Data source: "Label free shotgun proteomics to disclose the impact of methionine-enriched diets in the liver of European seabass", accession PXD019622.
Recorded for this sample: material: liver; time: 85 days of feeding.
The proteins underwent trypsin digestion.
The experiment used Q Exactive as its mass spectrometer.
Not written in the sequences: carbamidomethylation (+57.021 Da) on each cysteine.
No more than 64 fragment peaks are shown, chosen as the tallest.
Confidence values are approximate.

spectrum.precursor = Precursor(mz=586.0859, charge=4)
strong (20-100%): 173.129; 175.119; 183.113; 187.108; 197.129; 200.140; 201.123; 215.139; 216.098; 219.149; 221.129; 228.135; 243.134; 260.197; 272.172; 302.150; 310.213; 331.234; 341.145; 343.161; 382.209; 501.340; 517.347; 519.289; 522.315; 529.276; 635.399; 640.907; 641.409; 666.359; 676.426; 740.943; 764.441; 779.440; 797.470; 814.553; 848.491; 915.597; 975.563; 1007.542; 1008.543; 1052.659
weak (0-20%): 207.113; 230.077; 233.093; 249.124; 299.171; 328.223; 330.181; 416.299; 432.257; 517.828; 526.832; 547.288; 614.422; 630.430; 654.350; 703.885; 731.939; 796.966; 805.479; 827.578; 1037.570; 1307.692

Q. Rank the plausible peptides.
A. NLATFVSQEASNRPVLLGLALK
Estimated probability: 0.99

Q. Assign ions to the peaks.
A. a(2) at 200.140; y(13)++ at 676.426; y(14)++ at 740.943; a(5) at 519.289; b(2) at 228.135; internal-PVL at 310.213; y(12)++ 13C at 641.409; y(2) at 260.197; b(4)-H2O at 382.209; y(5) at 501.340; b(5)-H2O at 529.276; y(12)++ at 640.907; y(16)++ at 848.491; y(3) at 331.234; b(3) at 299.171; y(14)-H2O++ at 731.939; y(6) at 614.422; b(5) at 547.288

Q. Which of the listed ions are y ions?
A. y2, y3, y5, y6, y12, y13, y14 and y16.

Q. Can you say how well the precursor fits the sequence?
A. Error in ppm: -0.9 (calculated m/z 586.0864).